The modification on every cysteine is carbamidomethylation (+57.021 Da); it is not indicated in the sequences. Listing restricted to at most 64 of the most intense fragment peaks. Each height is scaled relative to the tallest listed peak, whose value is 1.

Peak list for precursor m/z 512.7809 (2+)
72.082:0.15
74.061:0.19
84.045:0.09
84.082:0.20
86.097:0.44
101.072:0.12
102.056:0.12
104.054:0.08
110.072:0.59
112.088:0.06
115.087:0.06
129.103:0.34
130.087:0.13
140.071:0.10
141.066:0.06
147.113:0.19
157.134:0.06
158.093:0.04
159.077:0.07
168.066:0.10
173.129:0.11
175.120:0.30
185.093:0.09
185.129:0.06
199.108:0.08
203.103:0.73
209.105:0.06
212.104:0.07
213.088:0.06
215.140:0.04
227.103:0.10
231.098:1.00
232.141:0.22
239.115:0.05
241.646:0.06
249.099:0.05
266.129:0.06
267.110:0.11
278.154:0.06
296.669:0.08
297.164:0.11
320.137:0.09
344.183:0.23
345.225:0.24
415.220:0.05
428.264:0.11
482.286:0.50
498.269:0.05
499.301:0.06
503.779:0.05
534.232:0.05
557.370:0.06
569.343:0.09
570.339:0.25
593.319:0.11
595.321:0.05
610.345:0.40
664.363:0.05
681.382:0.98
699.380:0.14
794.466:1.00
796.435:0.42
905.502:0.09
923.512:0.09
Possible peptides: {"TELAQHLGR": "almost certain"}
Chemical formula: C43H73N15O14 | Calculated monoisotopic mass: 1023.5461 Da | Mass error: +1.1 ppm | Matched intensity: 68% | Cleavages seen: 8 of 8 | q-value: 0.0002 | Neutral mass: 1023.547 Da | Order not fixed by the main ion series: none
Fragment annotation: 231.098: b2, 794.466: y7, 681.382: y6, 203.103: a2, 110.072: Imm-H, 482.286: y4, 86.097: Imm-L/I, 610.345: y5, 175.120: y1, 345.225: y3, 344.183: b3, 232.141: y2, 74.061: a1, 102.056: Imm-E, 101.072: Imm-Q, 593.319: y5-NH3, 297.164: y5-NH3++, 923.512: y8, 84.045: Imm-E-H2O, 905.502: y8-H2O, 157.134: internal LA-CO, 213.088: b2-H2O, 185.129: internal LA, 112.088: Imm-R-NH3, 241.646: y4++, 503.779: p-H2O++, 415.220: b4, 158.093: y1-NH3

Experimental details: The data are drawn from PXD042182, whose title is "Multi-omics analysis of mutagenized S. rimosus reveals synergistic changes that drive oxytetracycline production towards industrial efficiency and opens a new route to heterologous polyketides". Origin (species): Streptomyces rimosus subsp. rimosus. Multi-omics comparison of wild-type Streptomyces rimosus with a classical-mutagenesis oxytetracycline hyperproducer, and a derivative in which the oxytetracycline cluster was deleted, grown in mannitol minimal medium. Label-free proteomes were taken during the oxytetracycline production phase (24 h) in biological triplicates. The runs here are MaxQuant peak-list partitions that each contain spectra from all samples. The peptides come from proteins digested with trypsin. Instrument = Q Exactive HF. Processing: isotope clusters collapsed and converted to charge 1; other peaks left as measured.